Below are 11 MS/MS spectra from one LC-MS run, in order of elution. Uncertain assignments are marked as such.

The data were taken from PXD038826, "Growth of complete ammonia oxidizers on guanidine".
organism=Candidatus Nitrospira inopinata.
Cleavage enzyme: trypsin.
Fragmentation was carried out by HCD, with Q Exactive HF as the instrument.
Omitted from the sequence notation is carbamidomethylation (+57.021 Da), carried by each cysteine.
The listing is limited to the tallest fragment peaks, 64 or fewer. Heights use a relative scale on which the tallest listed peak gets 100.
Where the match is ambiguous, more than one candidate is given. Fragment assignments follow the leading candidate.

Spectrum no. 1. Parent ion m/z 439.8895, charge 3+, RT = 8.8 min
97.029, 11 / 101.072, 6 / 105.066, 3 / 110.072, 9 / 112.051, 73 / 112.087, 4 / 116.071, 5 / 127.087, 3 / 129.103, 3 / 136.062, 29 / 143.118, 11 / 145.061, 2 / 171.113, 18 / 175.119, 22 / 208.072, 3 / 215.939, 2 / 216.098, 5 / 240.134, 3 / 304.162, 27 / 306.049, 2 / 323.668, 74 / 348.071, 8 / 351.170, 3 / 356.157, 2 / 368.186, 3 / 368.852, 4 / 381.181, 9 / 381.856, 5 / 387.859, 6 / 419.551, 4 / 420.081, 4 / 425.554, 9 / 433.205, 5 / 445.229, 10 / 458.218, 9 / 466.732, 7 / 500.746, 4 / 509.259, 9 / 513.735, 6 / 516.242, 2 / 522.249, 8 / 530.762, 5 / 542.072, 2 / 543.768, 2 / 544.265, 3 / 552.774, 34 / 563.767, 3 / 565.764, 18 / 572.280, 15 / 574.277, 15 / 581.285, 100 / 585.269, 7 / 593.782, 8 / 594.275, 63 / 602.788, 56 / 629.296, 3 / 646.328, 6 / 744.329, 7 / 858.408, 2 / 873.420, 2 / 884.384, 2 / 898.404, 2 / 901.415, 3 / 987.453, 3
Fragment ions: Q immonium (101.072) | R-NH3 immonium (112.087) | a2+ (143.118) | internal-GS (145.061) | b2+ (171.113) | y1+ (175.119) | internal-SQ (216.098) | b3-H2O+ (240.134) | y2+ (304.162) | y5++ (323.668) | y6++ (381.181) | y3+ (433.205) | y7-NH3++ (458.218) | y7++ (466.732) | y8-NH3++ (522.249) | y8++ (530.762) | y9-NH3++ (565.764) | b10++ (572.280) | y9++ (574.277) | y10-H2O++ (593.782) | y10-NH3++ (594.275) | y10++ (602.788) | y5-NH3+ (629.296) | y5+ (646.328) | y6-NH3+ (744.329)
Potential peptides:
1) LGSQK(carb)DGREER 0.90
Elemental formula: C51H88N20O21; Share of listed intensity explained: 51%; Cleavages seen: 9 of 10; Source protein: CBS domain-containing protein (NITINOP_1780, A0A0S4KQN3); Residues: 120-130; Species: Candidatus Nitrospira; Observed mass: 1316.647 Da

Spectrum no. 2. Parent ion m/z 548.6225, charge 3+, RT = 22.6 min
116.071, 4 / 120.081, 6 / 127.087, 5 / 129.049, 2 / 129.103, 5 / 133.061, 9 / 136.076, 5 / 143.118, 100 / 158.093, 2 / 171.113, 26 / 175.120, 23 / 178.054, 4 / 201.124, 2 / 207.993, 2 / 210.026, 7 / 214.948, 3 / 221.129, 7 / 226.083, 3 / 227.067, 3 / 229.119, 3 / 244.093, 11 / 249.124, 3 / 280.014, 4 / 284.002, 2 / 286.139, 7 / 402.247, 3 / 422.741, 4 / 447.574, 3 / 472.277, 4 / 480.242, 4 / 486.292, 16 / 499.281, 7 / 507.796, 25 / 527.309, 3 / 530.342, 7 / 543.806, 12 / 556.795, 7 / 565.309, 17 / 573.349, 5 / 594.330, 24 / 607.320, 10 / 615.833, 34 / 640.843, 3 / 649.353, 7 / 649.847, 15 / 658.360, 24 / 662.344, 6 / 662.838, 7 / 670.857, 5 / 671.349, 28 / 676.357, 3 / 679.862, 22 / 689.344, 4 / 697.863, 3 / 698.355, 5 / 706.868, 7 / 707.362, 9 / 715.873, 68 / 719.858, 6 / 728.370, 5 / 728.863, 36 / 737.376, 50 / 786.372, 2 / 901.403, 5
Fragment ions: a2+ (143.118) | y1-NH3+ (158.093) | b2+ (171.113) | y1+ (175.120) | internal-LD-CO (201.124) | internal-LD (229.119) | internal-DQ (244.093) | b3+ (286.139) | y3+ (402.247) | y6++ (422.741) | y7++ (472.277) | y8-NH3++ (499.281) | y8++ (507.796) | y9-NH3++ (556.795) | y9++ (565.309) | y4+ (573.349) | y10-NH3++ (607.320) | y10++ (615.833) | b12-H2O++ (662.344) | y11-H2O++ (670.857) | b12++ (671.349) | y11++ (679.862) | y12-H2O++ (728.370) | y12-NH3++ (728.863) | y12++ (737.376)
Potential peptides:
1) GLDQTDAVRDK(carb)VQR 0.80
Observed mass: 1642.846 Da

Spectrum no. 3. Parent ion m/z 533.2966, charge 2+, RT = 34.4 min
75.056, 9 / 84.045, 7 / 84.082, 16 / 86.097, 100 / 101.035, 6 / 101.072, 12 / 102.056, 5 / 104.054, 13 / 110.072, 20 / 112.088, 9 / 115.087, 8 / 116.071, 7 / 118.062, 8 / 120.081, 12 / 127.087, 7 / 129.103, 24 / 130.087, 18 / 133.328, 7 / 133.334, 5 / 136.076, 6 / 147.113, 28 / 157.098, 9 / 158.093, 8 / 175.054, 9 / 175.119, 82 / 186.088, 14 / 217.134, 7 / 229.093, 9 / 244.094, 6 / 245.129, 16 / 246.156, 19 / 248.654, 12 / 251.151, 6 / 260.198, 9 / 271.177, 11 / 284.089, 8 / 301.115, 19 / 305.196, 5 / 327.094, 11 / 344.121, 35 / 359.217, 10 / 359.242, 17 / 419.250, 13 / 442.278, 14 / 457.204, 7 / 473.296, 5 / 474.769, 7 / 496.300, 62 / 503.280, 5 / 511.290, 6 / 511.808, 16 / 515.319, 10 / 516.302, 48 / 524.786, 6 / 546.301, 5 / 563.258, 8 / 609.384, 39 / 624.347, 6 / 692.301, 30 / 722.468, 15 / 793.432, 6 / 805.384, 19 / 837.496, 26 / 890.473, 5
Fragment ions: Q-NH3 immonium (84.045) | L/I immonium (86.097) | b1+ (101.035) | Q immonium (101.072) | H immonium (110.072) | R-NH3 immonium (112.088) | y1-NH3+ (158.093) | y1+ (175.119) | b2+ (229.093) | internal-QD (244.094) | y2+ (246.156) | y4++ (248.654) | internal-IH (251.151) | y5++ (305.196) | b3-NH3+ (327.094) | b3+ (344.121) | y3+ (359.242) | y7++ (419.250) | b4+ (457.204) | y8-NH3++ (474.769) | y4+ (496.300) | p-NH3++ (524.786) | y5+ (609.384) | y6+ (722.468) | y7+ (837.496)
Potential peptides:
1) (carb)-GQDLIHLAR 0.90
Elemental formula: C45H76N16O14; Share of listed intensity explained: 54%; Cleavages seen: 8 of 8; Source protein: Glycoside hydrolase, family 57 (NITINOP_0006, A0A0S4KKV4); Residues: 128-136; Species: Candidatus Nitrospira; Observed mass: 1064.579 Da

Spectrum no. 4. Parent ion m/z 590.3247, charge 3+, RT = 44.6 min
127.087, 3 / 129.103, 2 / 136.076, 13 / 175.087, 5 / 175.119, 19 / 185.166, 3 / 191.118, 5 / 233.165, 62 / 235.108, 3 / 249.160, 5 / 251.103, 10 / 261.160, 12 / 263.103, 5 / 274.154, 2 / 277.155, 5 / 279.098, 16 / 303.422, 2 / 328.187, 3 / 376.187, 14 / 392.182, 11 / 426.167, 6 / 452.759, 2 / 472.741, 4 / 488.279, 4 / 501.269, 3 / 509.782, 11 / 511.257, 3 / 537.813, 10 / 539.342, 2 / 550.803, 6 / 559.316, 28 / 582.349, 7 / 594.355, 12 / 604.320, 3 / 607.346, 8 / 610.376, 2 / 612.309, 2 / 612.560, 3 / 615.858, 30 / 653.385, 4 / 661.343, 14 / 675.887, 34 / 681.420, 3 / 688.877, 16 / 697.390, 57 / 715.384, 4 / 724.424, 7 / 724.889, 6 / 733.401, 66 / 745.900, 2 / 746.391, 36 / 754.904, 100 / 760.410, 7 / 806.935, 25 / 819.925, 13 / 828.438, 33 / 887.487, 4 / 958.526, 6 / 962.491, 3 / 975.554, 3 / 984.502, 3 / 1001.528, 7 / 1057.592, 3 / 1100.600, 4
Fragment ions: Y immonium (136.076) | y1+ (175.119) | a2+ (233.165) | internal-YA (235.108) | internal-YL-CO (249.160) | internal-DY-CO (251.103) | b2+ (261.160) | internal-FD (263.103) | internal-YL (277.155) | internal-DY (279.098) | b3+ (376.187) | internal-DYL (392.182) | internal-FDY (426.167) | y7++ (452.759) | y8-NH3++ (501.269) | y8++ (509.782) | y9-NH3++ (550.803) | y9++ (559.316) | y4-NH3+ (582.349) | y10-NH3++ (607.346) | y10++ (615.858) | y5-NH3+ (653.385) | y11-NH3++ (688.877) | y11++ (697.390) | y6-NH3+ (724.424) | b6-H2O+ (733.401) | y12-H2O++ (745.900) | y12-NH3++ (746.391) | y12++ (754.904) | y13-NH3++ (819.925) | y13++ (828.438) | y7-NH3+ (887.487) | y8-NH3+ (1001.528) | y9-NH3+ (1100.600)
Potential peptides:
1) LFDYLVNYAAPK(carb)RR 0.90
Elemental formula: C82H125N23O21; Share of listed intensity explained: 77%; Cleavages seen: 8 of 13; Source protein: ATP citrate lyase, alpha subunit (aclA, A0A0S4KLD0); Residues: 587-600; Species: Candidatus Nitrospira; Observed mass: 1767.952 Da

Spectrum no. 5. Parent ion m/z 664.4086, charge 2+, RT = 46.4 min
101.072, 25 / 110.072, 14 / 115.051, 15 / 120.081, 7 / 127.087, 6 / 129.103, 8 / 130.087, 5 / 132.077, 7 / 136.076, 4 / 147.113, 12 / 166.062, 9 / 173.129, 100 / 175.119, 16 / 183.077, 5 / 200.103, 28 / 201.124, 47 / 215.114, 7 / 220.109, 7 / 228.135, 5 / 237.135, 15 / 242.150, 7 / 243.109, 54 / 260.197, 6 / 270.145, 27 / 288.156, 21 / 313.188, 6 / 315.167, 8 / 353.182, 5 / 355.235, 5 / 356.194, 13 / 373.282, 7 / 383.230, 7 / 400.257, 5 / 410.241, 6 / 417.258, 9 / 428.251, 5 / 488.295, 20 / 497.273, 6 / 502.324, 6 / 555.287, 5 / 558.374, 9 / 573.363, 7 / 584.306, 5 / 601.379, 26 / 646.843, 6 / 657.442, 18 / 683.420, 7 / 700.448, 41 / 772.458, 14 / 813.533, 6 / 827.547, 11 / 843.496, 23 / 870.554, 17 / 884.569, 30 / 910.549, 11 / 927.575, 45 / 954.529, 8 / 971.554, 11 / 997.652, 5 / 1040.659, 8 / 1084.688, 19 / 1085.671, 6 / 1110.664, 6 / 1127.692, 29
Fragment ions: internal-GG (115.051) | a2+ (173.129) | y1+ (175.119) | b2+ (201.124) | internal-LGG (228.135) | b3-H2O+ (270.145) | b3+ (288.156) | internal-SLGG (315.167) | internal-VLAA (355.235) | b4-H2O+ (383.230) | y3+ (417.258) | y4+ (488.295) | b6-H2O+ (497.273) | y5+ (601.379) | y6-NH3+ (683.420) | y6+ (700.448) | y7+ (813.533) | y8+ (870.554) | y9-NH3+ (910.549) | y9+ (927.575) | y10+ (1040.659) | y11-NH3+ (1110.664) | y11+ (1127.692)
Potential peptides:
1) TVSLGGIVLAAK(carb)R 0.90
Elemental formula: C58H106N18O17; Share of listed intensity explained: 51%; Cleavages seen: 10 of 12; Source protein: Putative Outer membrane lipoprotein Slp (Modular protein) (NITINOP_2632, A0A0S4KYZ2); Residues: 64-76; Species: Candidatus Nitrospira; Observed mass: 1326.803 Da

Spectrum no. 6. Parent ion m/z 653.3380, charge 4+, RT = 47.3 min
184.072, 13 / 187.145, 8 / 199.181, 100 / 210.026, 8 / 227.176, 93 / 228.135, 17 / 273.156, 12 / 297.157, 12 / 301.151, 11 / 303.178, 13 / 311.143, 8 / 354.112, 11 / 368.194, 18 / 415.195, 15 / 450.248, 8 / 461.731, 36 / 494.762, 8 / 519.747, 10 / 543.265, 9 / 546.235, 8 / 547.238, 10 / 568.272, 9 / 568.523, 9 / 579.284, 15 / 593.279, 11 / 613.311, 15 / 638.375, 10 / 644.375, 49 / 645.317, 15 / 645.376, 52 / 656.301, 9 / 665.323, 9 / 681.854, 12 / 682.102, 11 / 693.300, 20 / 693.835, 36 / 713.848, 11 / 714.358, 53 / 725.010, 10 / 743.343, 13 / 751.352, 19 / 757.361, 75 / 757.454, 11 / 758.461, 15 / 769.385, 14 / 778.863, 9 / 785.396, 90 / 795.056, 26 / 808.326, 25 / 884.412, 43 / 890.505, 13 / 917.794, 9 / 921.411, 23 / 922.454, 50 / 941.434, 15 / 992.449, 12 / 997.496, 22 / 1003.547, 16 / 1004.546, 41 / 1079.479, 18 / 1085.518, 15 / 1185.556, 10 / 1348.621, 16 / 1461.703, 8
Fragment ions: a2+ (199.181) | b2+ (227.176) | y4+ (450.248) | y8++ (461.731) | y9++ (543.265) | y20++++ (568.272) | y20++++ isotope (568.523) | y5+ (613.311) | internal-PSERGE (656.301) | y11++ (665.323) | y12++ (693.835) | y6+ (714.358) | y19+++ (725.010) | y13++ (751.352) | y20+++ (757.361) | y7+ (785.396) | y21+++ (795.056) | y8+ (922.454) | y9+ (1085.518)
Potential peptides:
1) LLLPSERGELN(deam)GPFYHATYAGFR via the M+1 peak 0.90
Elemental formula: C121H177N31O34; Share of listed intensity explained: 48%; Cleavages seen: 12 of 22; Source protein: Short chain amide porin (NITINOP_3364, A0A0S4KWX2); Residues: 139-161; Species: Candidatus Nitrospira; Observed mass: 2609.323 Da (M+1 peak)

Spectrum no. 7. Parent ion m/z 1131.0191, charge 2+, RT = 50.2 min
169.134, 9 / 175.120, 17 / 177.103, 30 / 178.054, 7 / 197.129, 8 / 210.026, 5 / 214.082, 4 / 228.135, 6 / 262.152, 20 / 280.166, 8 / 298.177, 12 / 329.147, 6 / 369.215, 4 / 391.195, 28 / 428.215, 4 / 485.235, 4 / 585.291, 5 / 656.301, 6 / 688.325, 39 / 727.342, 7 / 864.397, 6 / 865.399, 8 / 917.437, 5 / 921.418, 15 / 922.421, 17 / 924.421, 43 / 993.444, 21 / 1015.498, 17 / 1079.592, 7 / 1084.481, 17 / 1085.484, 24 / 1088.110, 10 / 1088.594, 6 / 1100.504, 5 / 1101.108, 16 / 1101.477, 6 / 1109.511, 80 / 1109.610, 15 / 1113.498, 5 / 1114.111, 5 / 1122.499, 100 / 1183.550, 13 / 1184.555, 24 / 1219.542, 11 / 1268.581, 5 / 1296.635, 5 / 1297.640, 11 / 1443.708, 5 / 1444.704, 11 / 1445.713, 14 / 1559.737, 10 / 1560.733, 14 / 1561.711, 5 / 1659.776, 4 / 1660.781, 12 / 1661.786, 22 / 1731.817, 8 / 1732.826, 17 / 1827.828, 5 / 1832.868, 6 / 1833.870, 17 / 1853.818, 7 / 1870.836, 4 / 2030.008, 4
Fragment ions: y1+ (175.120) | b2+ (228.135) | y2+ (262.152) | internal-ADAA (329.147) | y3+ (391.195) | b5+ (485.235) | y11++ (688.325) | y16++ (924.421) | y8+ (993.444) | y10+ (1219.542) | b12+ (1268.581) | b17-NH3+ (1853.818) | b17+ (1870.836)
Potential peptides:
1) (carb)-ALADAAQSDRPEGPWFDESR 0.60
Observed mass: 2260.024 Da

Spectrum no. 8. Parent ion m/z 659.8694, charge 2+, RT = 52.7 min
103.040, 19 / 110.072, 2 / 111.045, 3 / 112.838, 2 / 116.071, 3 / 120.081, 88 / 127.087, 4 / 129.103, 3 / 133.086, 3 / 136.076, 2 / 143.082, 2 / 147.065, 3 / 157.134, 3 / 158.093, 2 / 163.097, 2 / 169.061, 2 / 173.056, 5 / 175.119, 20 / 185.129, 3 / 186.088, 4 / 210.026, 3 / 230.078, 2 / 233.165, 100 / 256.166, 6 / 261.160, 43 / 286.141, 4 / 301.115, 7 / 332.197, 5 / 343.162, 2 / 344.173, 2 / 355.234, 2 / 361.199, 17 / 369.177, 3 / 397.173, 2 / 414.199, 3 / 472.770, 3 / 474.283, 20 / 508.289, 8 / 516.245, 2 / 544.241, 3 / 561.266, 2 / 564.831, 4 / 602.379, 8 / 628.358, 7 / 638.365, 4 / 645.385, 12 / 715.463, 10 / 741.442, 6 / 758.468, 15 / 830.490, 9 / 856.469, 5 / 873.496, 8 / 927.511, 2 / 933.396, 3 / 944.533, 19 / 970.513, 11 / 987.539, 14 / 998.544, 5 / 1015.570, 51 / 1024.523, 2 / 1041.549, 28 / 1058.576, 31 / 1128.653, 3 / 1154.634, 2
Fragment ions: F immonium (120.081) | internal-LA-CO (157.134) | y1-NH3+ (158.093) | y1+ (175.119) | internal-LA (185.129) | internal-AN (186.088) | internal-ND (230.078) | a2+ (233.165) | b2+ (261.160) | internal-AND (301.115) | b3+ (332.197) | internal-NDL (343.162) | y2-NH3+ (344.173) | y2+ (361.199) | internal-LAND (414.199) | y3+ (474.283) | b5-NH3+ (544.241) | b5+ (561.266) | y4-NH3+ (628.358) | y4+ (645.385) | y5-NH3+ (741.442) | y5+ (758.468) | y6-NH3+ (856.469) | y6+ (873.496) | y7-NH3+ (970.513) | y7+ (987.539) | y8-NH3+ (1041.549) | y8+ (1058.576) | y9-NH3+ (1154.634)
Potential peptides:
1) FLANDLK(carb)LWR 0.90
Elemental formula: C62H95N17O15; Share of listed intensity explained: 69%; Cleavages seen: 8 of 9; Source protein: TNase-like domain-containing protein (NITINOP_0272, A0A0S4KPM7); Residues: 24-33; Species: Candidatus Nitrospira; Observed mass: 1317.724 Da

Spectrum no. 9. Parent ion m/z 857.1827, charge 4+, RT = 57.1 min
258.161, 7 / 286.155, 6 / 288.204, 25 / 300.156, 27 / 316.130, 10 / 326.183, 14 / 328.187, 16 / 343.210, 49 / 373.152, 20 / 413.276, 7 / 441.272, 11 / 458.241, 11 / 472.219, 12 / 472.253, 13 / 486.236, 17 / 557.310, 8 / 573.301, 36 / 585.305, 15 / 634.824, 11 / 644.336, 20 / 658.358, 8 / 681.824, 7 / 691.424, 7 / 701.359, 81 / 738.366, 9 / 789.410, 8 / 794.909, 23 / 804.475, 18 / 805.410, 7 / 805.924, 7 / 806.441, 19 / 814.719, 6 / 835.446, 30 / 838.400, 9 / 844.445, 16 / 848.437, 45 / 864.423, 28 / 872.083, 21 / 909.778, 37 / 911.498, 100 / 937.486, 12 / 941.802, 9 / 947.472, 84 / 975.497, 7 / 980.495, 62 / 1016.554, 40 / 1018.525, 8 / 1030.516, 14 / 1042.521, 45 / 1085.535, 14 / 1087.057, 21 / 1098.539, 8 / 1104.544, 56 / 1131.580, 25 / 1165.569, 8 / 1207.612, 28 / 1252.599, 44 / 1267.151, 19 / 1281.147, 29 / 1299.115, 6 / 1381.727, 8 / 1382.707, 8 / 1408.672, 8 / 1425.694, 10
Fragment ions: internal-WV-CO (258.161) | internal-WV (286.155) | b3+ (300.156) | internal-EW (316.130) | y3-NH3+ (326.183) | y3+ (343.210) | internal-GEW (373.152) | a4+ (458.241) | internal-GEWV (472.219) | y4+ (472.253) | b4+ (486.236) | a5+ (557.310) | y5+ (573.301) | b5+ (585.305) | y6+ (644.336) | y7+ (701.359) | b22+++ (805.410) | y22+++ (814.719) | y23+++ (838.400) | y8+ (864.423) | y24+++ (872.083) | y25+++ (909.778) | y26+++ (947.472) | y27+++ (980.495) | y28+++ (1042.521) | y29+++ (1085.535) | b19++ (1087.057) | y30+++ (1104.544) | y11+ (1165.569) | b22++ (1207.612) | y12+ (1252.599) | b23++ (1281.147) | y24-NH3++ (1299.115)
Potential peptides:
1) IGEWVLLTAGYQLRRDEGDSPGFYGATEPAR via the M+1 peak 0.99
Elemental formula: C153H230N42O48; Share of listed intensity explained: 61%; Cleavages seen: 18 of 30; Source protein: Putative Vitamin B12 transporter BtuB (NITINOP_2550, A0A0S4L0I7); Residues: 365-395; Species: Candidatus Nitrospira; Observed mass: 3424.702 Da (M+1 peak)

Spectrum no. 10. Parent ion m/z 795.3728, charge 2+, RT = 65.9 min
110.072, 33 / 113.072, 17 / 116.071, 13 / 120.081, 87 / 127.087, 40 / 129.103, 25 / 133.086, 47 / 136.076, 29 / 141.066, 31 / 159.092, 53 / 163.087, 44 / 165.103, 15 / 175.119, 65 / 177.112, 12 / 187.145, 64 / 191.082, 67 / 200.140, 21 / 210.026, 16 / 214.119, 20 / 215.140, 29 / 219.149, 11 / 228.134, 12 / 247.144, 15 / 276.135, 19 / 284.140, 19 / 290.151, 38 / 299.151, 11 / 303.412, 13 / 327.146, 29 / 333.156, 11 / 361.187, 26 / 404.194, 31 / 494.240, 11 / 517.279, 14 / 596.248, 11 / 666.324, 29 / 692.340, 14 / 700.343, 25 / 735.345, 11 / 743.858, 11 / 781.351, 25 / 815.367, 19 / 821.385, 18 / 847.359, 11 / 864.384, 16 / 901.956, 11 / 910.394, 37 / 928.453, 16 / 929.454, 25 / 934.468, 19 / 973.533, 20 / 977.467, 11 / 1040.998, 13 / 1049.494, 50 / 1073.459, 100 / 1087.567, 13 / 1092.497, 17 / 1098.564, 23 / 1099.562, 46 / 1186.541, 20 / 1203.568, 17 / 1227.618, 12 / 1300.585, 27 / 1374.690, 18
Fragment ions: F immonium (120.081) | Y immonium (136.076) | a1+ (163.087) | y1+ (175.119) | b1+ (191.082) | b2+ (290.151) | b3+ (404.194) | y4+ (494.240) | b4+ (517.279) | y6+ (666.324) | y7+ (781.351) | y8+ (910.394) | y9+ (1073.459) | y10+ (1186.541) | y11+ (1300.585)
Potential peptides:
1) (carb)-FVNIYEDTATSMR 0.85
Elemental formula: C68H104N18O24S; Share of listed intensity explained: 37%; Cleavages seen: 9 of 12; Source protein: Nitrate oxidoreductase, beta subunit (nxrB, A0A0S4KR75); Residues: 136-148; Species: Candidatus Nitrospira; Observed mass: 1588.731 Da

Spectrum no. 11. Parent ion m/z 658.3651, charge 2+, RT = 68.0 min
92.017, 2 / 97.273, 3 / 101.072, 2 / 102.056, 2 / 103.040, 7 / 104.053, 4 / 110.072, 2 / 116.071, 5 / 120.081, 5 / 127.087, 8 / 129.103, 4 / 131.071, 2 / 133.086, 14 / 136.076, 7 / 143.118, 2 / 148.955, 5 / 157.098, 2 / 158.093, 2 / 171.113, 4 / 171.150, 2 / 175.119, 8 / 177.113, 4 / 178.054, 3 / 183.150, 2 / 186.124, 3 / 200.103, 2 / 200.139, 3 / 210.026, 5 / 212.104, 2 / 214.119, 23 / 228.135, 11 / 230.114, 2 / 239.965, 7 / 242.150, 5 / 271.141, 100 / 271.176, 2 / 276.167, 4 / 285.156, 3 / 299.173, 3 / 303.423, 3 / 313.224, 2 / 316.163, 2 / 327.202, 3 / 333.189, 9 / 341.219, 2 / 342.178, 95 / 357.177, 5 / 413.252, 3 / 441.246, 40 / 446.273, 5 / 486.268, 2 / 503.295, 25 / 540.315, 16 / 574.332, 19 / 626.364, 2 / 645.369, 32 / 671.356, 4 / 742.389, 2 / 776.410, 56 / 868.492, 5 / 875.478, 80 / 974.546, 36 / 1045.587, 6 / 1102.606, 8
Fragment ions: M immonium (104.053) | internal-LG-CO (143.118) | y1-NH3+ (158.093) | internal-LG (171.113) | y1+ (175.119) | a2+ (186.124) | internal-AAG (200.103) | b2+ (214.119) | internal-GAV (228.135) | internal-LGA (242.150) | b3+ (271.141) | y2+ (276.167) | internal-AGLG (299.173) | y3-NH3+ (316.163) | internal-GAVV (327.202) | y3+ (333.189) | internal-LGAV (341.219) | b4+ (342.178) | a5+ (413.252) | b5+ (441.246) | y4+ (446.273) | y5-NH3+ (486.268) | y5+ (503.295) | b6+ (540.315) | y6+ (574.332) | y7+ (645.369) | b7+ (671.356) | b8+ (742.389) | y8+ (776.410) | y9+ (875.478) | y10+ (974.546) | y11+ (1045.587) | y12+ (1102.606)
Potential peptides:
1) (carb)-GLGAVVMAAGLGTR 0.90
Elemental formula: C55H98N18O17S; Share of listed intensity explained: 84%; Cleavages seen: 12 of 13; Source protein: Bifunctional protein GlmU (glmU, A0A0S4KVV4); Residues: 16-29; Species: Candidatus Nitrospira; Observed mass: 1314.716 Da